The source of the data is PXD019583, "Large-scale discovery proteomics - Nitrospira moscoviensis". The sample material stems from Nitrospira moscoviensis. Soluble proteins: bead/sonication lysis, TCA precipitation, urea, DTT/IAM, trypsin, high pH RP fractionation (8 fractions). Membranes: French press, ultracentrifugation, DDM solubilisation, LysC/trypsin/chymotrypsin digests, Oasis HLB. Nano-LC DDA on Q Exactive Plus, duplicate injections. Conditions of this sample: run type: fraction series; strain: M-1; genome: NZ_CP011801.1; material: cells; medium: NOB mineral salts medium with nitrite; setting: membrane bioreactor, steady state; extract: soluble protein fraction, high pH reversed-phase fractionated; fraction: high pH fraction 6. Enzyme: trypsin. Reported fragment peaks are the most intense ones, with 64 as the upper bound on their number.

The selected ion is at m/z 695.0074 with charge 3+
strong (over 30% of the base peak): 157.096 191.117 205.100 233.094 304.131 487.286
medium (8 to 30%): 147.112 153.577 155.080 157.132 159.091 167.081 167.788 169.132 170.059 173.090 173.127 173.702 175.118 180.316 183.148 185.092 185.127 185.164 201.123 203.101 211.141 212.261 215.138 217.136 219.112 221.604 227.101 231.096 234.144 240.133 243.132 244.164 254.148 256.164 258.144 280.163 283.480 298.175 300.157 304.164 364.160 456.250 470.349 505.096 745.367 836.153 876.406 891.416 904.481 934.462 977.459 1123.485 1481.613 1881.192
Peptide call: TMAIADSLFGVTMEEPGVSK - 0.90
PTMs: none; Chemical formula: C90H147N21O31S2; Calculated monoisotopic mass: 2082.0013 Da; Explained intensity: 38%; Bonds covered: 8 of 19; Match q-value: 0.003; Stretches of unproven order: T1-M2, I4-V11, P16-V18
Peak labels:
| m/z | ion |
|---|---|
| 147.112 | y1 |
| 234.144 | y2 |
| 487.286 | y5 |
| 745.367 | y7 |
| 876.406 | y8 |
| 977.459 | y9 |
| 233.094 | b2 |
| 304.131 | b3 |
| 300.157 | y6-NH3++ |
| 205.100 | a2 |
| 240.133 | internal-GVT-H2O |
| 254.148 | internal-PGV |
| 256.164 | internal-AIA |
| 258.144 | internal-GVT |
| 304.164 | internal-FGV |